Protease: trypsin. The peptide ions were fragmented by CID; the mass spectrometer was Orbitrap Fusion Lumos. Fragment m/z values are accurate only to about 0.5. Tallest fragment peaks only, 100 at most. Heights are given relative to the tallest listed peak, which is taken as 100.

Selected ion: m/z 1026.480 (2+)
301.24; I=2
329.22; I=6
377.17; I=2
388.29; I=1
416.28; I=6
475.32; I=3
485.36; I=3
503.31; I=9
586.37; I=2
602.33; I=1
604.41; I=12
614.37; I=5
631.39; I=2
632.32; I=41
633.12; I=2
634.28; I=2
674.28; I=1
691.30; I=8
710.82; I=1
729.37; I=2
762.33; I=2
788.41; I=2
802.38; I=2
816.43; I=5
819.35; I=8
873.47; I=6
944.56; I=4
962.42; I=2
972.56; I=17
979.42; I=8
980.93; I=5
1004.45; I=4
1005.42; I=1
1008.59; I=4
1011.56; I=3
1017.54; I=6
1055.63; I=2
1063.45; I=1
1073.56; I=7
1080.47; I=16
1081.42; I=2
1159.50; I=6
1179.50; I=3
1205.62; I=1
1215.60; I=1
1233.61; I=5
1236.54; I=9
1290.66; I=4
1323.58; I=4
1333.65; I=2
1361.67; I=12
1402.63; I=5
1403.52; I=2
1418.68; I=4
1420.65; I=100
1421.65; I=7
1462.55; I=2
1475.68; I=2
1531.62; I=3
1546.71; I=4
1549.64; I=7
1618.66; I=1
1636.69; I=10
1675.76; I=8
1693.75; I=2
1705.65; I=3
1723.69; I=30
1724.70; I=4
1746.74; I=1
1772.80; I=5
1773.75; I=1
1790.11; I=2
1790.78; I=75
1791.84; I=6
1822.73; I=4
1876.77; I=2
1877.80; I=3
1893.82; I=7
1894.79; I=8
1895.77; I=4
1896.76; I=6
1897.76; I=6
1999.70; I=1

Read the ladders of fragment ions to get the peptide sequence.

The precursor, m/z 1026.480 with charge state 2+, has neutral mass 2050.945 Da.

y ladder, read from the C-terminal end, beginning with water plus a proton (19.018):
y 377.17: +358.15 = a stretch of undetermined residues
y 634.28: +257.11 = a gap that fits A + W, or C(+57.02) + P, or E + Q, or R + T (order open)
y 691.30: +57.02 = G
y 762.33: +71.03 = A
y 819.35: +57.02 = G
y 979.42: +160.07 = C(+57.02)
y 1080.47: +101.05 = T
y 1179.50: +99.03 = V
y 1236.54: +57.04 = G
y 1323.58: +87.04 = S
y 1420.65: +97.07 = P
y 1549.64: +128.99 = E
y 1636.69: +87.05 = S
y 1723.69: +87.00 = S
From the last y ion up to MH+: 328.26 = V with the terminal +229.16

b series from the N-terminal end, starting value H+ (1.007):
b1 329.22: +328.21 = V with the terminal +229.16
b2 416.28: +87.06 = S
b3 503.31: +87.03 = S
b4 632.32: +129.01 = E
b5 729.37: +97.05 = P
b6 816.43: +87.06 = S
b7 873.47: +57.04 = G
b8 972.56: +99.09 = V
b9 1073.56: +101.00 = T
b10 1233.61: +160.05 = C(+57.02)
b11 1290.66: +57.05 = G
b12 1361.67: +71.01 = A
b13 1418.68: +57.01 = G
b14 1475.68: +57.00 = G
b15 1546.71: +71.03 = A
b16 1675.76: +129.05 = E
b17 1790.78: +115.02 = D
b18 1877.80: +87.02 = S
MH+ - H2O - last b ion: 156.14 = R

The spectrum matches (tmt)-VSSEPSGVTC(cam)GAGGAEDSR, whose calculated mass is 2050.943 Da.

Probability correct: 0.99
Annotation: 377.17 (y3), 634.28 (y6), 691.30 (y7), 762.33 (y8), 819.35 (y9), 979.42 (y10), 1080.47 (y11), 1179.50 (y12), 1236.54 (y13), 1323.58 (y14), 1420.65 (y15), 1549.64 (y16), 1636.69 (y17), 1723.69 (y18), 329.22 (b1), 416.28 (b2), 503.31 (b3), 632.32 (b4), 729.37 (b5), 816.43 (b6), 873.47 (b7), 972.56 (b8), 1073.56 (b9), 1233.61 (b10), 1290.66 (b11), 1361.67 (b12), 1418.68 (b13), 1475.68 (b14), 1546.71 (b15), 1675.76 (b16), 1790.78 (b17), 1877.80 (b18), 962.42 (y10-NH3), 1402.63 (y15-H2O), 1531.62 (y16-H2O), 1618.66 (y17-H2O), 1705.65 (y18-H2O), 485.36 (b3-H2O), 614.37 (b4-H2O), 1055.63 (b9-H2O), 1215.60 (b10-H2O), 1772.80 (b17-H2O), 301.24 (a1), 388.29 (a2), 475.32 (a3), 604.41 (a4), 944.56 (a8), 1017.54 (parent-H2O++), 1081.42 (y11 iso1), 1421.65 (y15 iso1), 1724.70 (y18 iso1), 1791.84 (b17 iso1)